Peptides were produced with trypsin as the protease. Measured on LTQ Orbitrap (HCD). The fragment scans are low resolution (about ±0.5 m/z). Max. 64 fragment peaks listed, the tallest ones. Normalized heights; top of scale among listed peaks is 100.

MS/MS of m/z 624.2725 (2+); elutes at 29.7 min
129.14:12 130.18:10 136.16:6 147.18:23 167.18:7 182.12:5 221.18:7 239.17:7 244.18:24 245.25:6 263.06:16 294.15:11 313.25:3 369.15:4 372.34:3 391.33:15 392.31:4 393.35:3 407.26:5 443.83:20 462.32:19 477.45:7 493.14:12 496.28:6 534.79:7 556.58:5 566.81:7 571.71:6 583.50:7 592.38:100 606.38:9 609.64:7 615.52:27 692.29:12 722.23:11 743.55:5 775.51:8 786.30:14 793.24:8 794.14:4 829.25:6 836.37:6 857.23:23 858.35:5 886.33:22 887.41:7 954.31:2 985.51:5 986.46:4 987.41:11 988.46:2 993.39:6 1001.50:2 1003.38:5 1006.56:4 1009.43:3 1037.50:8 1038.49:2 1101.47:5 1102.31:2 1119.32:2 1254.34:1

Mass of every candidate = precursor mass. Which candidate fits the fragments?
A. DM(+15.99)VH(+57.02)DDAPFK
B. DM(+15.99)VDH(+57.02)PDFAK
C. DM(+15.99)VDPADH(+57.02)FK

Answer: A, DM(+15.99)VH(+57.02)DDAPFK. Match counts for b and y ions: 18 for A, 9 for B and 11 for C.

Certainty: 90%
What each peak is: precursor-H2O 2+ = 615.52, y1 = 147.18, b7 = 857.23, y7 = 886.33, y7 2+ = 443.83, y4 = 462.32, b2 = 263.06, y3 = 391.33, b6 = 786.30, y1-H2O = 129.14, y8 2+ = 493.14, y6 = 692.29, y2 = 294.15, y9 2+ = 566.81, y7 iso1 = 887.41, a7 = 829.25, b7 iso1 = 858.35, b9 = 1101.47, y8 = 985.51, y3 iso1 = 392.31, b9 iso1 = 1102.31, b8 = 954.31